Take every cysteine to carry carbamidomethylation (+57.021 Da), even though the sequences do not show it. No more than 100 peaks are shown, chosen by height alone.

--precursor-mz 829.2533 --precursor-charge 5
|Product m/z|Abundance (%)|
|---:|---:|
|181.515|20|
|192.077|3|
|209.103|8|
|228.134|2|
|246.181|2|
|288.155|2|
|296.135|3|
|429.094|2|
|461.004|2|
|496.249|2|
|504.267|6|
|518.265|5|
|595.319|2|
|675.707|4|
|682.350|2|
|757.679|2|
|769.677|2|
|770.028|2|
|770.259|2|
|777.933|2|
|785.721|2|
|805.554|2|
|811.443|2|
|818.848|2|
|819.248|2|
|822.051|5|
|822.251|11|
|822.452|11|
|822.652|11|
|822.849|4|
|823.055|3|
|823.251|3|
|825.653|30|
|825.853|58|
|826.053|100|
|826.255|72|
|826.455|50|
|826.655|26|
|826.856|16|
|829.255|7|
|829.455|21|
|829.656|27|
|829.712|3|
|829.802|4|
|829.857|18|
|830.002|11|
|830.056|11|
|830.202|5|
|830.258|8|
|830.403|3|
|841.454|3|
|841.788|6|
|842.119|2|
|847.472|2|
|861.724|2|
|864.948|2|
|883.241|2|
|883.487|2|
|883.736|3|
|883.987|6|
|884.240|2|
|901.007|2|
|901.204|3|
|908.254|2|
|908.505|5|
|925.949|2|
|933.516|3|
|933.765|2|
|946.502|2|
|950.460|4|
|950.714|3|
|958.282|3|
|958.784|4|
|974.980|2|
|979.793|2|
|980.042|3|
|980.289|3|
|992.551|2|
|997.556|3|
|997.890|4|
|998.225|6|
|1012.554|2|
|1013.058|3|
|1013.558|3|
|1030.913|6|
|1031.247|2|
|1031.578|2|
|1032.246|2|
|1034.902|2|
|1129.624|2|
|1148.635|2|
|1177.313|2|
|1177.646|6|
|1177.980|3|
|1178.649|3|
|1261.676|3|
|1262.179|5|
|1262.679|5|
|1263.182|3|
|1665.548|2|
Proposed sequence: AHSVTVSGNTVVINIKPGSEKPEASGLRPTDIVSQLDVVK (about even, 60%)
Measured neutral mass: 4141.230 Da
Fragment matches:
- 246.181: y2
- 1012.554: y19^2
- 1261.676: y24^2
- 841.454: y24^3
- 997.556: y28^3
- 209.103: b2
- 296.135: b3
- 496.249: b5
- 595.319: b6
- 682.350: b7
- 518.265: b11-H2O^2
- 825.653: precursor-H2O^5
- 825.853: precursor-NH3^5
- 829.255: precursor^5
- 288.155: int(SVT)
- 826.053: precursor-NH3^5+i
- 826.255: precursor-NH3^5+2i
- 826.455: precursor-NH3^5+3i
- 829.455: precursor^5+i
- 829.656: precursor^5+2i
- 829.857: precursor^5+3i
- 841.788: y24^3+i
- 842.119: y24^3+2i
- 997.890: y28^3+i
- 998.225: y28^3+2i
- 1013.058: y19^2+i
- 1013.558: y19^2+2i
- 1262.179: y24^2+i
- 1262.679: y24^2+2i
- 1263.182: y24^2+3i

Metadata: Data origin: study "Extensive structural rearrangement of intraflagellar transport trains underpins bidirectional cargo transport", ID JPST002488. The sample was prepared from Chlamydomonas reinhardtii. The sample: strain: CC-4422 (dhc1b-3, mt+); genotype: dhc1b-3 temperature-sensitive dynein-2 heavy chain mutant; material: cilia; treatment: 34 °C for 10 hours, in situ DSSO cross-linking; medium: Tris-acetate-phosphate (TAP); extract: DSSO cross-linked peptides, size exclusion chromatography fraction; fraction: SEC B2. The proteins had been digested by trypsin. The spectra were recorded on Orbitrap Eclipse.